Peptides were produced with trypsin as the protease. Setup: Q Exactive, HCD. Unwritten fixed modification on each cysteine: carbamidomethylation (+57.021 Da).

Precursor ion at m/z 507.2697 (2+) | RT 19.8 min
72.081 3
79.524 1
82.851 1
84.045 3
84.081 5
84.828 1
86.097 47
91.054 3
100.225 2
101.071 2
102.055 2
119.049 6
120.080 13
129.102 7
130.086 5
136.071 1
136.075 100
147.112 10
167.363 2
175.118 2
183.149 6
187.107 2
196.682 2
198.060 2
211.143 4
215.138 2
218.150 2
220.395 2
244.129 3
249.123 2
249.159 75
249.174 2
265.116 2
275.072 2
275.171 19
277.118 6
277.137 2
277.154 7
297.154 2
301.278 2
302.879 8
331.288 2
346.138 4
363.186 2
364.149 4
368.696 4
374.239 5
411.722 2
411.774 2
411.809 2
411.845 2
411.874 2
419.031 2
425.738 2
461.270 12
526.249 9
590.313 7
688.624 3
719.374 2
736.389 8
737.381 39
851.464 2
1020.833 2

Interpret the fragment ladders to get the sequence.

Taking the precursor at m/z 507.2697 with its charge of 2+, we get a neutral mass of 1012.525 Da.

y series read C-terminus first; origin at water plus a proton (19.018):
y1 147.112: +128.094 = K
y2 218.150: +71.038 = A
y3 275.171: +57.021 = G
y4 374.239: +99.068 = V
y5 461.270: +87.031 = S
y6 590.313: +129.043 = E
y7 737.381: +147.068 = F
What is left from the last y ion to MH+: 276.15 = a gap (could be L/I + Y, in either order)

Together the steps give <276.15>FESVGAK, with each open stretch written as its mass.

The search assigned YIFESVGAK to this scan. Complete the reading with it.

276.15: YI, 276.147 by calculation
Whole peptide: calculated 1012.523 Da, measured 1012.525.

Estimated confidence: almost certain, 99%
Explained peaks:
y1	147.112
y2	218.150
y3	275.171
y4	374.239
y5	461.270
y6	590.313
y7	737.381
y8^2	425.738
b2	277.154
y1-H2O	129.102
y1-NH3	130.086
y7-H2O	719.374
a2	249.159
int(SV)	187.107
int(SVG)	244.129
int(FE-CO)	249.123
int(FE)	277.118
int(FES-H2O)	346.138
int(FES)	364.149
immonium V	72.081
immonium E-H2O	84.045
immonium K-NH3	84.081
immonium L/I	86.097
immonium E	102.055
immonium F	120.080
immonium Y	136.075